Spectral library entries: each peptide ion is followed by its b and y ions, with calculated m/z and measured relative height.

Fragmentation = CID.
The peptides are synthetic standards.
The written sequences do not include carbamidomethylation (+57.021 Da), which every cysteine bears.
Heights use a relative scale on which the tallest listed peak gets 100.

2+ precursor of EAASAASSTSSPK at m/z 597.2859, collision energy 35
201.087; 3 (b2) / 244.166; 10 (y2) / 272.124; 4 (b3) / 331.198; 21 (y3) /
359.156; 3 (b4) / 418.230; 7 (y4) / 430.193; 10 (b5) / 461.727; 6 (y10++) /
497.246; 11 (y11++) / 501.230; 9 (b6) / 519.277; 9 (y5) / 532.765; 1 (y12++) /
588.262; 16 (b7) / 606.309; 25 (y6) / 675.294; 4 (b8) / 693.341; 82 (y7) /
764.378; 100 (y8) / 776.342; 1 (b9) / 835.416; 33 (y9) / 863.374; 5 (b10) /
922.448; 24 (y10) / 950.406; 3 (b11) / 993.485; 13 (y11)

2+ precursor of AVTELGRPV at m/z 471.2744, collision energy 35
171.113; 9 (b2) / 215.139; 45 (y2) / 271.176; 1 (y5++) / 272.160; 8 (b3) /
364.208; 3 (b7++) / 371.240; 12 (y3) / 386.222; 77 (y7++) / 401.203; 18 (b4) /
412.735; 25 (b8++) / 428.262; 100 (y4) / 435.756; 7 (y8++) / 514.287; 60 (b5) /
541.346; 43 (y5) / 571.309; 9 (b6) / 670.388; 15 (y6) / 727.410; 64 (b7) /
771.436; 33 (y7)

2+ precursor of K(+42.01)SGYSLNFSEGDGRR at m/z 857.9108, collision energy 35
258.145; 4 (b2) / 315.166; 15 (b3) / 331.220; 3 (y2) / 388.242; 100 (y3) /
388.686; 14 (y7++) / 462.220; 6 (y8++) / 470.232; 2 (b8++) / 478.230; 11 (b4) /
503.268; 2 (y4) / 513.748; 3 (b9++) / 519.242; 8 (y9++) / 560.290; 13 (y5) /
565.262; 5 (b5) / 575.784; 10 (y10++) / 578.269; 2 (b10++) / 619.300; 14 (y11++) /
664.294; 12 (b12++) / 678.346; 13 (b6) / 689.333; 3 (y6) / 692.804; 3 (b13++) /
700.831; 16 (y12++) / 729.342; 69 (y13++) / 770.855; 6 (b14++) / 772.858; 23 (y14++) /
776.365; 6 (y7) / 792.389; 15 (b7) / 923.433; 5 (y8) / 939.457; 19 (b8) /
1026.489; 5 (b9) / 1037.476; 2 (y9) / 1150.560; 2 (y10) / 1155.532; 18 (b10) /
1212.553; 3 (b11) / 1237.592; 2 (y11) / 1327.580; 90 (b12) / 1384.602; 2 (b13) /
1540.703; 29 (b14)

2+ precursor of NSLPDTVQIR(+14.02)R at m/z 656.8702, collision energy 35
202.082; 2 (b2) / 315.166; 8 (b3) / 343.227; 1 (y5++) / 345.236; 3 (y2) /
393.751; 100 (y6++) / 412.219; 2 (b4) / 458.320; 2 (y3) / 499.791; 22 (y8++) /
527.246; 2 (b5) / 556.333; 6 (y9++) / 569.814; 5 (b10++) / 586.378; 2 (y4) /
599.849; 7 (y10++) / 628.294; 2 (b6) / 685.447; 1 (y5) / 786.494; 9 (y6) /
901.521; 1 (y7) / 968.505; 2 (b9) / 998.574; 8 (y8) / 1138.621; 9 (b10)

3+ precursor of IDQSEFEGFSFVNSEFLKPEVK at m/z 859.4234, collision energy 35
357.177; 7 (b3) / 444.209; 5 (b4) / 538.803; 1 (y9++) / 573.251; 7 (b5) /
718.893; 2 (y12++) / 720.320; 6 (b6) / 762.409; 31 (y13++) / 835.943; 9 (y14++) /
849.362; 6 (b7) / 864.454; 6 (y15++) / 928.975; 37 (y16++) / 1002.509; 56 (y17++) /
1053.452; 6 (b9) / 1067.031; 18 (y18++) / 1076.599; 1 (y9) / 1101.523; 6 (b19++) /
1110.547; 100 (y19++) / 1166.044; 23 (b20++) / 1174.576; 32 (y20++) / 1232.089; 33 (y21++)

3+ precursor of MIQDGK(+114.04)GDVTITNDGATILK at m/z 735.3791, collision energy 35
245.132; 6 (b2) / 260.197; 5 (y2) / 373.281; 11 (y3) / 466.756; 8 (y9++) /
474.329; 13 (y4) / 480.216; 3 (b8++) / 488.217; 7 (b4) / 523.298; 5 (y10++) /
529.750; 8 (b9++) / 545.366; 6 (y5) / 573.822; 11 (y11++) / 580.274; 18 (b10++) /
602.387; 21 (y6) / 623.356; 16 (y12++) / 636.816; 25 (b11++) / 680.870; 3 (y13++) /
687.340; 35 (b12++) / 709.380; 8 (y14++) / 717.414; 34 (y7) / 744.362; 2 (b13++) /
787.377; 12 (b6) / 801.875; 14 (b14++) / 830.449; 3 (y15++) / 831.457; 48 (y8) /
844.398; 3 (b7) / 858.960; 18 (y16++) / 865.904; 5 (b16++) / 916.473; 35 (y17++) /
932.505; 100 (y9) / 959.425; 8 (b8) / 972.970; 23 (b18++) / 980.503; 26 (y18++) /
1029.512; 15 (b19++) / 1037.045; 8 (y19++) / 1045.589; 19 (y10) / 1058.494; 14 (b9) /
1146.636; 10 (y11) / 1159.541; 10 (b10) / 1272.625; 6 (b11)